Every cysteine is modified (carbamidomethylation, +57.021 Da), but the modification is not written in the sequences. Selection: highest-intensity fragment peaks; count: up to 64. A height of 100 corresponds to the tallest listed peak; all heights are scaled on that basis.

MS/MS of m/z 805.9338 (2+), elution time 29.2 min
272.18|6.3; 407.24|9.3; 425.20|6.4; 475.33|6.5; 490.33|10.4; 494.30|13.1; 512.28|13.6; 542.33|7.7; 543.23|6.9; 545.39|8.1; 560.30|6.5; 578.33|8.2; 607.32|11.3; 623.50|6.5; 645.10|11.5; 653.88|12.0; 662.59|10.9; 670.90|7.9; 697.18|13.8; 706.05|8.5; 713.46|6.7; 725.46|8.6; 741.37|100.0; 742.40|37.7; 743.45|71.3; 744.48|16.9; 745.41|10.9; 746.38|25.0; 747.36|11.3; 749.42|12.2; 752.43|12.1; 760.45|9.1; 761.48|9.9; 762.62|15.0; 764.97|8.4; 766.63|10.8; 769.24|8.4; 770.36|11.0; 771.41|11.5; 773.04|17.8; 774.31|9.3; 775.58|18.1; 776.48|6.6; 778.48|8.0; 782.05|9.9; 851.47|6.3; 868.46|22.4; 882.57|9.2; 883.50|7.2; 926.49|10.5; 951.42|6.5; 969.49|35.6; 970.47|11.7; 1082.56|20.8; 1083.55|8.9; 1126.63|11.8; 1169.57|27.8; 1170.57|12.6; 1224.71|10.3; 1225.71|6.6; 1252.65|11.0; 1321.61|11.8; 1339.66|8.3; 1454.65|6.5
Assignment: SLSHSISRPTSVSPR, 99%
Molecular formula: C67H115N23O23
Calculated mass: 1609.8536 Da
Precursor error: -0.4 ppm
Backbone bonds with an ion: 9 of 14
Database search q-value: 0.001
Protein match: Flagellar attachment zone protein 1 conserved domain-containing protein (TCDM_05004, V5AZQ0)
Position in protein: 500-514
Neutral mass: 1609.853 Da
Residues whose order the peaks leave open: I6-R8, P9-T10, S11-V12, P14-R15
Interpreted peaks:
272.18 y2
407.24 b4-H2O
425.20 b4
494.30 b5-H2O
512.28 b5
545.39 y5
607.32 b6-H2O
662.59 y12^2
706.05 y13^2
725.46 y7-H2O
743.45 y7
744.48 y7 iso1
762.62 y14^2
851.47 b8-NH3
868.46 b8
882.57 y8-NH3
969.49 y9-NH3
970.47 y9-NH3 iso1
1082.56 y10-NH3
1083.55 y10-NH3 iso1
1169.57 y11-NH3
1170.57 y11-NH3 iso1
1224.71 a12
1252.65 b12
1321.61 b13-H2O
1339.66 b13

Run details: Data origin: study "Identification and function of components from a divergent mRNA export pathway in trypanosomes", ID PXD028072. Origin (species): Trypanosoma cruzi Dm28c. Sample details: strain: Dm28c; genotype: wild type. Proteins were digested with trypsin. Acquisition instrument: LTQ Orbitrap XL ETD. The fragment scans are low resolution (about ±0.5 m/z).